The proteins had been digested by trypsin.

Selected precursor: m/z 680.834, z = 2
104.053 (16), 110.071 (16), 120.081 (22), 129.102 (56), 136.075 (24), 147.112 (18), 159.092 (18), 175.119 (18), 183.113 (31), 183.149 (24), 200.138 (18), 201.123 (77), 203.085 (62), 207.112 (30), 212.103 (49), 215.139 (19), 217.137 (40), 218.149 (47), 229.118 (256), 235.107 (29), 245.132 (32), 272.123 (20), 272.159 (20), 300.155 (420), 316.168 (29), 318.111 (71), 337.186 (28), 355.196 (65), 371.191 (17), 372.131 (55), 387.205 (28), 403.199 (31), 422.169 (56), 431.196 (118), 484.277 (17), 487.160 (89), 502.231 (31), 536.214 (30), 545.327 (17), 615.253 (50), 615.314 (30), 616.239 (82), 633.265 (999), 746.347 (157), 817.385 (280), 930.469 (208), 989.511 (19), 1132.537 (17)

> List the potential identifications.
LDAMIAIPNC[Carbamidomethyl]DK, almost certain

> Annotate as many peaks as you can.
mz,ion
104.053,immonium M
129.102,y1-H2O
147.112,y1
201.123,a2
203.085,int AM
212.103,int PN
217.137,int MI-CO
229.118,b2
245.132,int MI
272.159,a3
300.155,b3
316.168,int AMI
318.111,int DAM
372.131,int PNC[Carbamidomethyl]
387.205,int AMIA
403.199,a4
422.169,y3
431.196,b4
487.160,int PNC[Carbamidomethyl]D
536.214,y4
615.253,y5-H2O
615.314,b6
616.239,y5-NH3
633.265,y5
746.347,y6
817.385,y7
930.469,y8
1132.537,y10

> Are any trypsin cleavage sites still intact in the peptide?
The peptide contains none.